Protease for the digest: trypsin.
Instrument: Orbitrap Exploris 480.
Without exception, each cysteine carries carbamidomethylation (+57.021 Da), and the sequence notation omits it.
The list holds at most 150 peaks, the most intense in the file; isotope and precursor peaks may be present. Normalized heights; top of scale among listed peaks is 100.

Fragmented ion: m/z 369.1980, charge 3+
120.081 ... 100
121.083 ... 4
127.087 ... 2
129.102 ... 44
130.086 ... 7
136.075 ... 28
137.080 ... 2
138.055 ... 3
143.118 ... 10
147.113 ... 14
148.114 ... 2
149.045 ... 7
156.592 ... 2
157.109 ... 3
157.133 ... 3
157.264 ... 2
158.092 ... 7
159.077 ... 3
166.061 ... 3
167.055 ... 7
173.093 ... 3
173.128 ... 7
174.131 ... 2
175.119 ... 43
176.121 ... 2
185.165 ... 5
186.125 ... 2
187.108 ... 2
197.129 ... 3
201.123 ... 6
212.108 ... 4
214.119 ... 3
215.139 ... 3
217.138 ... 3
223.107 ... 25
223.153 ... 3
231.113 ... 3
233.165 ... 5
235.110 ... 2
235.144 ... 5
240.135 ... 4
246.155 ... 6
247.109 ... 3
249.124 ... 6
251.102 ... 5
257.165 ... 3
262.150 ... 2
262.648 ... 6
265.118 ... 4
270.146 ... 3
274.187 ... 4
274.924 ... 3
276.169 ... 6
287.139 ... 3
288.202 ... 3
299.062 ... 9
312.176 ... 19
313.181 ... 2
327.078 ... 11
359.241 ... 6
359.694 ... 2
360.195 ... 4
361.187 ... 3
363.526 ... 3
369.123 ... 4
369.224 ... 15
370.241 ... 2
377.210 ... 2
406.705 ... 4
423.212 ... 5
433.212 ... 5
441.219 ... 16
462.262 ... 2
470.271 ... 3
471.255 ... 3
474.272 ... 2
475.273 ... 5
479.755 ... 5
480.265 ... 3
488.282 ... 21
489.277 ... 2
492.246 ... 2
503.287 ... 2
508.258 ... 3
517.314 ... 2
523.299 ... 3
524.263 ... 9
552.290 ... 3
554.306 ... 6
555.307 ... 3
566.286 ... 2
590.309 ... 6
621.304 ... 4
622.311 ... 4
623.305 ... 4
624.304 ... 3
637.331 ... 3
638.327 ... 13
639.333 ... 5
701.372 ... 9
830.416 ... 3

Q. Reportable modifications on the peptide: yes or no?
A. None.

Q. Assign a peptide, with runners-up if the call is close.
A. {"FKEFIEHR": "99%"}

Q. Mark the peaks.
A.
- 175.12: y1
- 312.18: y2
- 156.59: y2^2
- 441.22: y3
- 554.31: y4
- 701.37: y5
- 830.42: y6
- 479.76: y7^2
- 276.17: b2
- 552.29: b4
- 157.11: y1-18
- 158.09: y1-17
- 423.21: y3-18
- 212.11: y3-18^2
- 406.71: y6-18^2
- 377.21: a3
- 363.53: p-17^3
- 120.08: imm F
- 121.08: imm F+i
- 176.12: y1+i
- 313.18: y2+i
- 555.31: y4+i

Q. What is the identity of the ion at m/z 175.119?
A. The m/z 175.119 peak is y1, meaning the last residue (R), charge 1+.

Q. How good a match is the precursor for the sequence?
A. The error is +0.5 ppm relative to the theoretical m/z of 369.1978.

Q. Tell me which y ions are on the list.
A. y1, y2, y3, y4, y5, y6 and y7.

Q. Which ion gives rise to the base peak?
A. At m/z 120.081: imm F, corresponding to the immonium ion of phenylalanine.